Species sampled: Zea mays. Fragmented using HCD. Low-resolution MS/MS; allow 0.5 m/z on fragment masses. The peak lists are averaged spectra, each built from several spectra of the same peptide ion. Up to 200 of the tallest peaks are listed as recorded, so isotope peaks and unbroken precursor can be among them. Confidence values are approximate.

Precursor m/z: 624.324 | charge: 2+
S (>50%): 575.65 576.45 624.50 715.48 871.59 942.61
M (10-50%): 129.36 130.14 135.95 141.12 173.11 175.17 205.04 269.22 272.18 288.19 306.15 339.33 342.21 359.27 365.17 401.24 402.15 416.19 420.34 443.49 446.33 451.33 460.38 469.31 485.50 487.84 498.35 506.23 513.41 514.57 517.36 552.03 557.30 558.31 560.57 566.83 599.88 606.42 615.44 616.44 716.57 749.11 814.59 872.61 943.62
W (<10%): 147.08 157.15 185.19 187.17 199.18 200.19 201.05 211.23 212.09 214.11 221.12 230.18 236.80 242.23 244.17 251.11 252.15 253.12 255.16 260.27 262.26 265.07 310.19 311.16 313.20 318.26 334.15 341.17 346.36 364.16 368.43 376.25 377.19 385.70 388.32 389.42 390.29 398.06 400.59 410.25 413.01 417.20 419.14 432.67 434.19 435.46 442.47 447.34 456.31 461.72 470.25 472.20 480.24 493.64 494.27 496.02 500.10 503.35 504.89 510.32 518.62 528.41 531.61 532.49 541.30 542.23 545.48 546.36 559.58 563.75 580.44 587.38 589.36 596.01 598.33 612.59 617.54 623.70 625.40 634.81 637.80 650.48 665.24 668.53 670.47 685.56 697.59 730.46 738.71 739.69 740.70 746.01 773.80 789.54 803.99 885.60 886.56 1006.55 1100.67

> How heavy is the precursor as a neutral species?
Take the m/z, subtract 1.00728, multiply what remains by 2, and you get 1246.633 Da.

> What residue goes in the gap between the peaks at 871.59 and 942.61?
A residue mass of 71.04, that of alanine (A), matches the observed gap of 71.02.

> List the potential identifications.
M[Oxidation]GTAGVVVASSPR (99%)

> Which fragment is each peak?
[(175.17, "y1"), (272.18, "y2"), (359.27, "y3"), (446.33, "y4"), (517.36, "y5"), (616.44, "y6"), (715.48, "y7"), (814.59, "y8"), (871.59, "y9"), (942.61, "y10"), (1100.67, "y12"), (205.04, "b2"), (306.15, "b3"), (377.19, "b4"), (434.19, "b5"), (157.15, "y1-H2O"), (342.21, "y3-NH3"), (697.59, "y7-H2O"), (187.17, "b2-H2O"), (288.19, "b3-H2O"), (416.19, "b5-H2O"), (615.44, "precursor-H2O++"), (617.54, "y6 M+1"), (716.57, "y7 M+1"), (872.61, "y9 M+1"), (943.62, "y10 M+1")]

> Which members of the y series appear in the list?
y1, y2, y3, y4, y5, y6, y7, y8, y9, y10 and y12.

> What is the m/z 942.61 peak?
The signal at m/z 942.61 corresponds to y10, namely the last 10 residues (AGVVVASSPR), charge 1+.

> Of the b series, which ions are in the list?
b2, b3, b4 and b5.